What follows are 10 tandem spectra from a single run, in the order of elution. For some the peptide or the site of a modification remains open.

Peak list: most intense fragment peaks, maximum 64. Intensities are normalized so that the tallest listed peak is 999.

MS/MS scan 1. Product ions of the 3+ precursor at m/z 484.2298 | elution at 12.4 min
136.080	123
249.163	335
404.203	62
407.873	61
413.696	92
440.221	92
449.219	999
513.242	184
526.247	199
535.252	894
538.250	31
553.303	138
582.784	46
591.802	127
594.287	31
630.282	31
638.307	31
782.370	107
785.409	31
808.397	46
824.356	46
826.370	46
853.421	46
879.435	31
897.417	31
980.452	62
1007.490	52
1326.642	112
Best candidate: unknown

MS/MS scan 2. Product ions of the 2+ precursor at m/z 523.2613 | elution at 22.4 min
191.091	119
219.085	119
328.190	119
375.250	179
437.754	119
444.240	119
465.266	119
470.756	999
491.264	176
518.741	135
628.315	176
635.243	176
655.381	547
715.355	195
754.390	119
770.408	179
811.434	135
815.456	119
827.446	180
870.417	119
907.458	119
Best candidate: M(ox)AGDPVANVR
Confidence: likely
Interpreted peaks: y6 at 655.381 | y7 at 770.408 | y8 at 827.446

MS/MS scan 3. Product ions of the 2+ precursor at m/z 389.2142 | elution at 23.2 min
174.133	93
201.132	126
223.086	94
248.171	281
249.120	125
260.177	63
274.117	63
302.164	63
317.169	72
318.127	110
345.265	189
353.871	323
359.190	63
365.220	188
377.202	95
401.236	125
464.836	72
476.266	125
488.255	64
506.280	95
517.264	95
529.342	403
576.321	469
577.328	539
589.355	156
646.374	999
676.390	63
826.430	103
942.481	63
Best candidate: MGLVETK
Confidence: very likely
Chemical formula: C33H60N8O11S; Source protein: Methylglutaconyl-CoA hydratase, mitochondrial (Auh, Q9JLZ3); Position in protein: 180-186; Protein's organism: Mus musculus
Interpreted peaks: y3 at 377.202 | y4 at 476.266 | y5 at 589.355 | y6 at 646.374 | y3-H2O at 359.190

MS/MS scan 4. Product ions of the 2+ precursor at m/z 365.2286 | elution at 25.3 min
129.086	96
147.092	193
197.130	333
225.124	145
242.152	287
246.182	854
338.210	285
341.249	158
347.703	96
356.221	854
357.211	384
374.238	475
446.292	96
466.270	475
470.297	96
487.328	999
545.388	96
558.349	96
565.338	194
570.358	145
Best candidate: no reliable match

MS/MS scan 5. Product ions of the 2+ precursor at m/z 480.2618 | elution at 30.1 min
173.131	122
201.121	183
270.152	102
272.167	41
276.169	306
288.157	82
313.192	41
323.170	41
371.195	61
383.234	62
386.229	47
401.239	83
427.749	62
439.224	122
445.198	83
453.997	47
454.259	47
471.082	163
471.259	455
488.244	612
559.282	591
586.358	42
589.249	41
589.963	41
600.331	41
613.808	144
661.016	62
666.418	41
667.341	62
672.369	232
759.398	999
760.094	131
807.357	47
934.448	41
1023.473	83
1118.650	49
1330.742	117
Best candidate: unknown

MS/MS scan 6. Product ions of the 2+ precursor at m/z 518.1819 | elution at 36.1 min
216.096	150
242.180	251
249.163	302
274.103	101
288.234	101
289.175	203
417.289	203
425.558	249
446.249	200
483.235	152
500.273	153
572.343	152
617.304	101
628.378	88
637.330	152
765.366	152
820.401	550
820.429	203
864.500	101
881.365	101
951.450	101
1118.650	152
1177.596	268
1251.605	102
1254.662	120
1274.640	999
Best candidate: unidentified

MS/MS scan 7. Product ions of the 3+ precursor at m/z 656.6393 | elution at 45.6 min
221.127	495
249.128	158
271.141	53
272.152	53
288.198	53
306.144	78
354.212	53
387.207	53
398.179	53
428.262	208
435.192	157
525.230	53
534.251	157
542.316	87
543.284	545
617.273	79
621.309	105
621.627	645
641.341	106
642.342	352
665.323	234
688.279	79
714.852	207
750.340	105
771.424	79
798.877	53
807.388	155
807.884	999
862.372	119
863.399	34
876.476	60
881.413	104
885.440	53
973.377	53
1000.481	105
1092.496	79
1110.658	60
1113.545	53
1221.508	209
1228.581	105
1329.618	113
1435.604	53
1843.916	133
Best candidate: unassigned

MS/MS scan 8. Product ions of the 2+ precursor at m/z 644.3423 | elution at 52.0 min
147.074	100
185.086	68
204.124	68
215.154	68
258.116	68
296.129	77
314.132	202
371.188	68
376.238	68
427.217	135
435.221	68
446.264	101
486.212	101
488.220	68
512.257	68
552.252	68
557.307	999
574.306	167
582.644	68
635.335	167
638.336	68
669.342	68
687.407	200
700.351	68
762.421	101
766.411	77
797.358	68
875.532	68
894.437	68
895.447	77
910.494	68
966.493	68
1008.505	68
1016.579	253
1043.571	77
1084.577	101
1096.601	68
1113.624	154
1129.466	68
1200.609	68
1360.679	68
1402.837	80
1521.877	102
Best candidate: no confident match

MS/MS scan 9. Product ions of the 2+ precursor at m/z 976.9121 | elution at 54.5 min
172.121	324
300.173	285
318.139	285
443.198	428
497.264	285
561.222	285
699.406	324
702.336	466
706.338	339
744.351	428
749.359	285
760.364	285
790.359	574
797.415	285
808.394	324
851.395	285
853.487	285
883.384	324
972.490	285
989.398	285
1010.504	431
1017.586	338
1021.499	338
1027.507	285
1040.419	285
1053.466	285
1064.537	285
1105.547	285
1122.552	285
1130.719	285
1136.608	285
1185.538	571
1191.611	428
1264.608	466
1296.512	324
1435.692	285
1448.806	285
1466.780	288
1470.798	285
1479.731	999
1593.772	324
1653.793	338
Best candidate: no reliable match

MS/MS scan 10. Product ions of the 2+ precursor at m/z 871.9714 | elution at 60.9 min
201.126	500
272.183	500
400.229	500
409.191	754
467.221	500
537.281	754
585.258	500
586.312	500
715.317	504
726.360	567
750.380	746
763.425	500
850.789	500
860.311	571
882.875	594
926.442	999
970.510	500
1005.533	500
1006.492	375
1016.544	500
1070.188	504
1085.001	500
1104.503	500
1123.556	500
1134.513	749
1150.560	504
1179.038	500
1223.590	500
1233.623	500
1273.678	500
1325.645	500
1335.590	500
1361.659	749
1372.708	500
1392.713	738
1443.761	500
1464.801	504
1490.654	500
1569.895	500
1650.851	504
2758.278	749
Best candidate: LSVAVLQEDFQIQPR
Confidence: toss-up
Interpreted peaks: y3 at 400.229 | y10 at 1273.678 | y11 at 1372.708 | y12 at 1443.761 | b2 at 201.126

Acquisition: Sample from Mus musculus. Sample conditions: time: adult. The enzyme used for digestion was trypsin. Data acquired on TripleTOF 5600.